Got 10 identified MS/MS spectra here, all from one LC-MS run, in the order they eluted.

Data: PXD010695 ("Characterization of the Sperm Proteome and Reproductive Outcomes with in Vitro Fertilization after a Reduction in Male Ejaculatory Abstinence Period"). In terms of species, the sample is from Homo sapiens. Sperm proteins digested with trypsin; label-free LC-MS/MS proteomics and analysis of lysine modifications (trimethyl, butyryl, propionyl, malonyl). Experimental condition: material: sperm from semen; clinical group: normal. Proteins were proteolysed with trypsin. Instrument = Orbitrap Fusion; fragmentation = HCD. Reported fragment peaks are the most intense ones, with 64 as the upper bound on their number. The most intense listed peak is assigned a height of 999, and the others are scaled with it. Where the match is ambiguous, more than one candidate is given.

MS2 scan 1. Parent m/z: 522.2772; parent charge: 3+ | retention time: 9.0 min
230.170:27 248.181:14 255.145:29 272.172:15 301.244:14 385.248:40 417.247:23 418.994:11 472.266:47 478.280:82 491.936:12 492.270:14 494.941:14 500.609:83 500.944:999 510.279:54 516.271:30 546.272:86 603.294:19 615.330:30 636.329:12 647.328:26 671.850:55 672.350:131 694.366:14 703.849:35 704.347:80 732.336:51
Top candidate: [+229.1629]-GSGDGEM[+15.9949]GK[+229.1629]PR (prob. 90%)
Molecular formula: C58[13C]8H111N17[15N]2O22S
Explained intensity: 72%
Protein's organism: Homo sapiens
Peak labels:
272.172 → y2
417.247 → y5(2+)
510.279 → y7(2+)
546.272 → b4
603.294 → b5
732.336 → b6
647.328 → b9(2+)
255.145 → y2-NH3
385.248 → y5-CH4SO(2+)
478.280 → y7-CH4SO(2+)
500.944 → p-CH4SO(3+)
516.271 → p-H2O(3+)
230.170 → cleaved tag

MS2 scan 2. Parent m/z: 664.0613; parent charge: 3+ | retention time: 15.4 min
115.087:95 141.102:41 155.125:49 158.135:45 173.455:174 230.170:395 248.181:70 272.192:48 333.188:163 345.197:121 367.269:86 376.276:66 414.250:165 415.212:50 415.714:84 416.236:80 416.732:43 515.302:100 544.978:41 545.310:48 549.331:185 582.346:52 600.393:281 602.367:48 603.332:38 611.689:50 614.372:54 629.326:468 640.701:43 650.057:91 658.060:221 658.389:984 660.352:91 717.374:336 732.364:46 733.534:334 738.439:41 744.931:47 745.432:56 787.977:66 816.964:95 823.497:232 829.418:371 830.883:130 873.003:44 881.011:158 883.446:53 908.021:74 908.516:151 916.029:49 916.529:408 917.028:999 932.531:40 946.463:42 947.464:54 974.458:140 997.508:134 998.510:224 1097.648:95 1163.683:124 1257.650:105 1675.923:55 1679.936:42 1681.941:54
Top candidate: [+229.1629]-DAVVGRPSMDK[+229.1629]K[+229.1629] (prob. 99%)
Molecular formula: C78[13C]12H155N20[15N]3O24S
Explained intensity: 41%
Protein's organism: Homo sapiens
Peak labels:
376.276 → y1
733.534 → y2
367.269 → y2(2+)
1163.683 → y6
582.346 → y6(2+)
738.439 → y9(2+)
787.977 → y10(2+)
823.497 → y11(2+)
549.331 → y11(3+)
345.197 → b1
416.236 → b2
515.302 → b3
614.372 → b4
414.250 → b6(2+)
1257.650 → b10
629.326 → b10(2+)
658.060 → p-H2O(3+)
658.389 → p-NH3(3+)
230.170 → cleaved tag

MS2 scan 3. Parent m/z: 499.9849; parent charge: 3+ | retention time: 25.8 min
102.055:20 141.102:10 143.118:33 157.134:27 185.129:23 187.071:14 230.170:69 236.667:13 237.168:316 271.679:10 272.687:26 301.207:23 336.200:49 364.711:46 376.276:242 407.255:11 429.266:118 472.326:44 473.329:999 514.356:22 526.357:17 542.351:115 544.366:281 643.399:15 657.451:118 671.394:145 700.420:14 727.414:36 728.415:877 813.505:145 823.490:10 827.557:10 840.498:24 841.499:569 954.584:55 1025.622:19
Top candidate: [+229.1629]-AQLEGIIAPK[+229.1629] (prob. 99%)
Molecular formula: C63[13C]8H122N14[15N]2O18
Explained intensity: 94%
Protein's organism: Homo sapiens
Peak labels:
376.276 → y1
473.329 → y2
237.168 → y2(2+)
544.366 → y3
272.687 → y3(2+)
657.451 → y4
827.557 → y6
301.207 → b1
429.266 → b2
542.351 → b3
671.394 → b4
728.415 → b5
841.499 → b6
954.584 → b7
1025.622 → b8
526.357 → y3-H2O
823.490 → b6-H2O
514.356 → a3
643.399 → a4
700.420 → a5
813.505 → a6
157.134 → internal-IA-CO
185.129 → internal-IA
187.071 → internal-EG
102.055 → imm. E
230.170 → cleaved tag

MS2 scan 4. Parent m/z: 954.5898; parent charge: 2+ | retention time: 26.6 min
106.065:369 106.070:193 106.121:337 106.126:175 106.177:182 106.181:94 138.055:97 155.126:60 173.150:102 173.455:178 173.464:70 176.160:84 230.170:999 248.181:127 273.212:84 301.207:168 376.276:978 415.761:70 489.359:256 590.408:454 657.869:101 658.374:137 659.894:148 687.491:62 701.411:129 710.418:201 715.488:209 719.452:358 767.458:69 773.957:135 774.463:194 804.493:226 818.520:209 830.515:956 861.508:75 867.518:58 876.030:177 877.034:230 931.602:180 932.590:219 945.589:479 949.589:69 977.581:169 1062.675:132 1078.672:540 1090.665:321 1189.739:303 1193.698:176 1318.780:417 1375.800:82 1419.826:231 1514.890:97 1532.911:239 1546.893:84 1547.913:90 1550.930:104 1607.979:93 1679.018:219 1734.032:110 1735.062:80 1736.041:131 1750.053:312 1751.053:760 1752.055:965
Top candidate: [+229.1629]-AGK[+229.1629]DFLVETIK[+229.1629] (prob. 99%)
Molecular formula: C80[13C]12H153N16[15N]3O23
Explained intensity: 58%
Protein's organism: Homo sapiens
Peak labels:
376.276 → y1
489.359 → y2
590.408 → y3
719.452 → y4
818.520 → y5
931.602 → y6
1078.672 → y7
1193.698 → y8
1607.979 → y10
804.493 → y10(2+)
301.207 → b1
715.488 → b3
830.515 → b4
977.581 → b5
1090.665 → b6
1189.739 → b7
1318.780 → b8
659.894 → b8(2+)
1419.826 → b9
710.418 → b9(2+)
1532.911 → b10
701.411 → b9-H2O(2+)
1514.890 → b10-H2O
273.212 → a1
687.491 → a3
949.589 → a5
1062.675 → a6
945.589 → p-H2O(2+)
230.170 → cleaved tag

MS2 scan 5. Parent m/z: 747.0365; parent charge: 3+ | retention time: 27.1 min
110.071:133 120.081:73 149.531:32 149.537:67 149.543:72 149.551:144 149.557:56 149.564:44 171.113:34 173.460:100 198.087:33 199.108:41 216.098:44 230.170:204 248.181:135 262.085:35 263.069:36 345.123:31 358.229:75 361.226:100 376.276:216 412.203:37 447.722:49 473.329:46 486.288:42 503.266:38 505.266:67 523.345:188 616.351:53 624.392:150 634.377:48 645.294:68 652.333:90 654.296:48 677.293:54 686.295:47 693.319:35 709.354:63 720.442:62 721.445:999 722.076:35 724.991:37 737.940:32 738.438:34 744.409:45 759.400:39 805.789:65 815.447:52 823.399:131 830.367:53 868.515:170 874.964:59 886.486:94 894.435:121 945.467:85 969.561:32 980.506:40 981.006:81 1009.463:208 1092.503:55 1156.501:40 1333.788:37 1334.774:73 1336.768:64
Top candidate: [+229.1629]-QM[+15.9949]FGNADM[+15.9949]NTFPTFK[+229.1629] (prob. 99%)
Molecular formula: C94[13C]8H153N21[15N]2O29S2
Explained intensity: 60%
Protein's organism: Homo sapiens
Peak labels:
376.276 → y1
523.345 → y2
624.392 → y3
721.445 → y4
361.226 → y4(2+)
868.515 → y5
969.561 → y6
358.229 → b1
505.266 → b2
652.333 → b3
709.354 → b4
823.399 → b5
894.435 → b6
1009.463 → b7
1156.501 → b8
759.400 → b5-CH4SO
945.467 → b7-CH4SO
1092.503 → b8-CH4SO
171.113 → internal-PT-CO
198.087 → internal-NT-H2O
199.108 → internal-PT
216.098 → internal-NT
262.085 → internal-M[+15.9949]N
263.069 → internal-DM[+15.9949]
120.081 → imm. F
230.170 → cleaved tag

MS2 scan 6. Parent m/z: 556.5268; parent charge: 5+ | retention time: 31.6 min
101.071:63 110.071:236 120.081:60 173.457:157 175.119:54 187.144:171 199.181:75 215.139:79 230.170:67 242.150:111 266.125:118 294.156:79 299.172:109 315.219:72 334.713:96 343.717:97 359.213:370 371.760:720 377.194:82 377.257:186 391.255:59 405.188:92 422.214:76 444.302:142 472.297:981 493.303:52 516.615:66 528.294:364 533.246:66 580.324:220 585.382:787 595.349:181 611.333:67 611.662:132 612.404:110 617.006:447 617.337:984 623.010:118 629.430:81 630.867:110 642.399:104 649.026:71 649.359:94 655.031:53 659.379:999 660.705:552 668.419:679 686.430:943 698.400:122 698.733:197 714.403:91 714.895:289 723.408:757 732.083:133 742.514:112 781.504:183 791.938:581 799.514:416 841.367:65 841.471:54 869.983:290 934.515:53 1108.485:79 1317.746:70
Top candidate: [+229.1629]-EILTLLQGVHQGAGFQDIPK[+229.1629]R (prob. 99%)
Molecular formula: C120[13C]8H210N32[15N]2O34
Explained intensity: 79%
Protein's organism: Homo sapiens
Peak labels:
175.119 → y1
629.430 → y3
315.219 → y3(2+)
742.514 → y4
371.760 → y4(2+)
493.303 → y6(2+)
595.349 → y8(2+)
630.867 → y9(2+)
1317.746 → y10
659.379 → y10(2+)
723.408 → y11(2+)
791.938 → y12(2+)
528.294 → y12(3+)
841.471 → y13(2+)
869.983 → y14(2+)
580.324 → y14(3+)
623.010 → y15(3+)
660.705 → y16(3+)
698.400 → y17(3+)
732.083 → y18(3+)
359.213 → b1
472.297 → b2
585.382 → b3
686.430 → b4
799.514 → b5
612.404 → y3-NH3
714.403 → y11-H2O(2+)
714.895 → y11-NH3(2+)
668.419 → b4-H2O
781.504 → b5-H2O
444.302 → a2
187.144 → internal-LT-CO
215.139 → internal-LT
242.150 → internal-LQ
266.125 → internal-HQ
294.156 → internal-GVH
299.172 → internal-LQG
422.214 → internal-QGVH
101.071 → imm. Q
110.071 → imm. H
120.081 → imm. F
230.170 → cleaved tag
698.733 → y17(3+) M+1

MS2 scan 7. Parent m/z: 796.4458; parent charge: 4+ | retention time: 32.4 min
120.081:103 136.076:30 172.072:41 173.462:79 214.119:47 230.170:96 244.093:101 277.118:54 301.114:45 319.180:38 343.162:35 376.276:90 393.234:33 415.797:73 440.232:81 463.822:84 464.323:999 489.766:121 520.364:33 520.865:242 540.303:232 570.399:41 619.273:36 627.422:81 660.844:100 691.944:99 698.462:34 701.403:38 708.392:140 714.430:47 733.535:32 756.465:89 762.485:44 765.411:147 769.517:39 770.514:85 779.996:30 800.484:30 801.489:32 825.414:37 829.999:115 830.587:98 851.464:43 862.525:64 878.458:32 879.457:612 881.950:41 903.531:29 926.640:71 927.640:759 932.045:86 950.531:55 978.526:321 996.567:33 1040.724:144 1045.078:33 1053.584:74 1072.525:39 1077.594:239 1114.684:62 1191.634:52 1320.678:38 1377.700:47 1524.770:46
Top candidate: [+229.1629]-YFPAGNVVNEGFFEENVLPPK[+229.1629]K[+229.1629] (prob. 99%)
Molecular formula: C142[13C]12H231N30[15N]3O39
Explained intensity: 81%
Protein's organism: Homo sapiens
Peak labels:
376.276 → y1
733.535 → y2
830.587 → y3
415.797 → y3(2+)
927.640 → y4
464.323 → y4(2+)
1040.724 → y5
520.865 → y5(2+)
570.399 → y6(2+)
627.422 → y7(2+)
691.944 → y8(2+)
756.465 → y9(2+)
829.999 → y10(2+)
903.531 → y11(2+)
932.045 → y12(2+)
996.567 → y13(2+)
1053.584 → y14(2+)
393.234 → b1
540.303 → b2
708.392 → b4
765.411 → b5
879.457 → b6
978.526 → b7
1077.594 → b8
1191.634 → b9
1320.678 → b10
1377.700 → b11
1524.770 → b12
1045.078 → y14-NH3(2+)
851.464 → a6
950.531 → a7
172.072 → internal-GN
214.119 → internal-NV
244.093 → internal-NE
277.118 → internal-FE
301.114 → internal-NEG
343.162 → internal-VNE
120.081 → imm. F
136.076 → imm. Y
230.170 → cleaved tag

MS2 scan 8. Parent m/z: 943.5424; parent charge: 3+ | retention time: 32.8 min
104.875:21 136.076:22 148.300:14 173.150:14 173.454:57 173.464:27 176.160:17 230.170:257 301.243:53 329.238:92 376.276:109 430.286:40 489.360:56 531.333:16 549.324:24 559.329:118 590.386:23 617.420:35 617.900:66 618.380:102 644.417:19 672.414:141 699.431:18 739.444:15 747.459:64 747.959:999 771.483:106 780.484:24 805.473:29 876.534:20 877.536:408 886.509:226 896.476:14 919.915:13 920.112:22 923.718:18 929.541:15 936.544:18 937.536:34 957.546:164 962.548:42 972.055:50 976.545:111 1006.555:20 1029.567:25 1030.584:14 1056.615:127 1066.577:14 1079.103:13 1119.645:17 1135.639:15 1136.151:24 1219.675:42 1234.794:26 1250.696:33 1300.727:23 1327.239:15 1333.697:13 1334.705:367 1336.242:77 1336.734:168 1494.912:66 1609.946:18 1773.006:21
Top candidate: [+229.1629]-VTELVDAVYDPYK[+229.1629]PYQLK[+229.1629] (prob. 99%)
Molecular formula: C125[13C]12H213N24[15N]3O36
Explained intensity: 85%
Protein's organism: Homo sapiens
Peak labels:
376.276 → y1
489.360 → y2
617.420 → y3
780.484 → y4
877.536 → y5
1234.794 → y6
617.900 → y6(2+)
699.431 → y7(2+)
1494.912 → y8
747.959 → y8(2+)
1609.946 → y9
805.473 → y9(2+)
1773.006 → y10
936.544 → y11(2+)
972.055 → y12(2+)
1029.567 → y13(2+)
1079.103 → y14(2+)
1135.639 → y15(2+)
1250.696 → y17(2+)
329.238 → b1
430.286 → b2
559.329 → b3
672.414 → b4
771.483 → b5
886.509 → b6
957.546 → b7
1056.615 → b8
1219.675 → b9
1334.705 → b10
976.545 → b13(2+)
739.444 → y8-NH3(2+)
301.243 → a1
531.333 → a3
644.417 → a4
937.536 → p-H2O(3+)
618.380 → internal-PYK[+229.1629]
1006.555 → internal-PYK[+229.1629]PYQ
136.076 → imm. Y
230.170 → cleaved tag
1136.151 → y15(2+) M+1

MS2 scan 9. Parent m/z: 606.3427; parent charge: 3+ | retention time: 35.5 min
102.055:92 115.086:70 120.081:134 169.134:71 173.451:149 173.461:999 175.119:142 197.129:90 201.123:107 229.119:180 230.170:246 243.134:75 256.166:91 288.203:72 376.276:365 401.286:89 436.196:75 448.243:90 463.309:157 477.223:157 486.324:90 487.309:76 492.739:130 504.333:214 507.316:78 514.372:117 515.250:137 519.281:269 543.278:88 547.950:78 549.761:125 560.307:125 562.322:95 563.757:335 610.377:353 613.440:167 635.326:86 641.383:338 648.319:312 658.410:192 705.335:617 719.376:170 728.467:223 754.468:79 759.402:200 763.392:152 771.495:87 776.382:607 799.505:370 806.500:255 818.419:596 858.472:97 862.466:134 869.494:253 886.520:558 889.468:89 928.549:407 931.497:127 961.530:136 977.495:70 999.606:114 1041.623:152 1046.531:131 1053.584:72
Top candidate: [+229.1629]-SMAEQIEADVILLR (prob. 99%)
Molecular formula: C76[13C]4H138N19[15N]O25S
Explained intensity: 27%
Protein's organism: Homo sapiens
Peak labels:
175.119 → y1
288.203 → y2
401.286 → y3
514.372 → y4
613.440 → y5
728.467 → y6
799.505 → y7
928.549 → y8
1041.623 → y9
448.243 → b2
519.281 → b3
648.319 → b4
776.382 → b5
889.468 → b6
102.055 → imm. E
230.170 → cleaved tag

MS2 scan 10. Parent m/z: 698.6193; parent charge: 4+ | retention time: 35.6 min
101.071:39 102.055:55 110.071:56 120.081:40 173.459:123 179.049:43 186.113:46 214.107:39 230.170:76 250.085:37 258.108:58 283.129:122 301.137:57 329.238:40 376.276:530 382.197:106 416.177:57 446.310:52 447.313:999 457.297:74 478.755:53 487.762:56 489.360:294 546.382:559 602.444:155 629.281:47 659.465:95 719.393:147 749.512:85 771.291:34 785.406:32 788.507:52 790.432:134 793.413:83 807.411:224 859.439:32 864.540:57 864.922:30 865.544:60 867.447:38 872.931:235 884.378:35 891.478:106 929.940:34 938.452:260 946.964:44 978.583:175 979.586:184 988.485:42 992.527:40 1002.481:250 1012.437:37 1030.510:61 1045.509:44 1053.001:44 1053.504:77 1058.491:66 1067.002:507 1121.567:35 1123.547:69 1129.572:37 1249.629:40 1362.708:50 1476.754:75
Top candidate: [+229.1629]-VQFDATTEQLNHMMQELVAK[+229.1629] (prob. 99%)
Molecular formula: C116[13C]8H201N29[15N]2O37S2
Explained intensity: 66%
Protein's organism: Homo sapiens
Peak labels:
376.276 → y1
447.313 → y2
546.382 → y3
659.465 → y4
788.507 → y5
329.238 → b1
457.297 → b2
719.393 → b4
790.432 → b5
891.478 → b6
992.527 → b7
1121.567 → b8
1249.629 → b9
1362.708 → b10
1476.754 → b11
807.411 → b12(2+)
872.931 → b13(2+)
938.452 → b14(2+)
1002.481 → b15(2+)
1067.002 → b16(2+)
1123.547 → b17(2+)
929.940 → b14-NH3(2+)
1058.491 → b16-NH3(2+)
258.108 → internal-EQ
101.071 → imm. Q
102.055 → imm. E
110.071 → imm. H
120.081 → imm. F
230.170 → cleaved tag